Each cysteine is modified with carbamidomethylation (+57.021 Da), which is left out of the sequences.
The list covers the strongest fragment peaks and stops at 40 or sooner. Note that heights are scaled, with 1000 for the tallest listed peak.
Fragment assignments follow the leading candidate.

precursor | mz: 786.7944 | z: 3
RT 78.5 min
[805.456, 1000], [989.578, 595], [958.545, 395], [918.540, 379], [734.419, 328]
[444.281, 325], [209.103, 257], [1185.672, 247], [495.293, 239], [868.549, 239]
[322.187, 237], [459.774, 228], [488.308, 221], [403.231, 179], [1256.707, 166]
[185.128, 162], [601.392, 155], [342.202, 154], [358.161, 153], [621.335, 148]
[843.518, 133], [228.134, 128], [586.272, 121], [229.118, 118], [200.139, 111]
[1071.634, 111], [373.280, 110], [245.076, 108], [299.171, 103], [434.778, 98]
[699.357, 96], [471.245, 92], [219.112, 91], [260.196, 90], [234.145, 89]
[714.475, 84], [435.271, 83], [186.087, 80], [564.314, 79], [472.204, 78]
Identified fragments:
185.128	internal LA
186.087	internal AN
200.139	internal NI-CO
209.103	b2
228.134	internal NI
229.118	internal ID
245.076	internal DE
260.196	y2
299.171	internal LAN
322.187	b3
342.202	internal IID
358.161	internal IDE
373.280	y3
403.231	b8²⁺
435.271	b4
459.774	b9²⁺
471.245	internal IDEI
472.204	internal NIDE
488.308	y4
495.293	b10²⁺
564.314	b5
601.392	y5
621.335	b6
714.475	y6
734.419	b7
805.456	b8
843.518	y7
918.540	b9
958.545	y8
989.578	b10
1071.634	y9
1185.672	y10
1256.707	y11
Candidate peptides: {"AHILEGLALALANIDEIIDLIK": 0.99}
Modifications: none; Mass error: +1.9 ppm; Backbone bonds with an ion: 19 of 21; Source protein: DNA gyrase subunit A (gyrA, B6EN41); Location: 382-403; Measured neutral mass: 2357.361 Da; Stretches of unproven order: A1-H2, I21-K22

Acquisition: The analysed material came from Aliivibrio salmonicida LFI1238. Experimental condition: strain: LFI1238; medium: minimal medium with 1% beta-chitin as sole carbon source; time: mid-exponential phase. Digested with trypsin. The mass spectrometer used was Q Exactive, with HCD as the fragmentation method.